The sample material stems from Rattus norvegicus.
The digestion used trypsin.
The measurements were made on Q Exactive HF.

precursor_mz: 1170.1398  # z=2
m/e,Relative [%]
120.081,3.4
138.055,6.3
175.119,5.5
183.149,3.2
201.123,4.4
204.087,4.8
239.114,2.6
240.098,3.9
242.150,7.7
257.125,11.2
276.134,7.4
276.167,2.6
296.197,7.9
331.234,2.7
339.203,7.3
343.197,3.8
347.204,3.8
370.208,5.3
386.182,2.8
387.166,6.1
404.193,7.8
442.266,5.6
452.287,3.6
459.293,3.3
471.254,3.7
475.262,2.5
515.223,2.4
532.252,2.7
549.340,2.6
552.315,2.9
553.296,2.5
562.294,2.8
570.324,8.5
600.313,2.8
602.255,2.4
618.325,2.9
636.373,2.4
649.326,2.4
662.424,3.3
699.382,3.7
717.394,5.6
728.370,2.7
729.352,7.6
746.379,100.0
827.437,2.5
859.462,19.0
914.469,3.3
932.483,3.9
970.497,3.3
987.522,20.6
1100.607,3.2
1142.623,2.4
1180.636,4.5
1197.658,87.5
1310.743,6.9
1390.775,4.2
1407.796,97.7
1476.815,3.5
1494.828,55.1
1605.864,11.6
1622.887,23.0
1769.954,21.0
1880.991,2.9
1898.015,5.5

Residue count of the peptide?
21 amino acid residues.

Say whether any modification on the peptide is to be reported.
No.

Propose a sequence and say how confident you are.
{"VTIQQFQSPLPIQIPSSQATR": "99%"}

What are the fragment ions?
120.081 (imm F), 175.119 (y1), 201.123 (b2), 242.150 (int IQ), 257.125 (int QQ), 276.134 (int QF), 276.167 (y2), 296.197 (b3-H2O), 339.203 (int PIQ), 343.197 (int TIQ), 347.204 (y3), 370.208 (int IQQ), 404.193 (int QQF), 442.266 (b4), 452.287 (int LPIQ), 471.254 (int TIQQ), 475.262 (y4), 532.252 (int QQFQ), 549.340 (int PLPIQ), 552.315 (b5-H2O), 553.296 (b5-NH3), 562.294 (y5), 570.324 (b5), 636.373 (int PIQIPS), 649.326 (y6), 662.424 (int PLPIQI), 699.382 (b6-H2O), 717.394 (b6), 728.370 (y7-H2O), 729.352 (y7-NH3), 746.379 (y7), 827.437 (b7-H2O), 859.462 (y8), 914.469 (b8-H2O), 932.483 (b8), 970.497 (y9-NH3), 987.522 (y9), 1100.607 (y10), 1142.623 (b10), 1180.636 (y11-NH3), 1197.658 (y11), 1310.743 (y12), 1390.775 (y13-NH3), 1407.796 (y13), 1476.815 (y14-H2O), 1494.828 (y14), 1605.864 (y15-NH3), 1622.887 (y15), 1769.954 (y16), 1880.991 (y17-NH3), 1898.015 (y17)

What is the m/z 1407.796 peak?
The peak at m/z 1407.796 belongs to y13, i.e. the last 13 residues (PLPIQIPSSQATR), charge 1+.

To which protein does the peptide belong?
Leucine-rich repeat-containing protein 7 (Lrrc7, P70587), residues 1356 to 1376 (other genes whose proteins hold it: 4).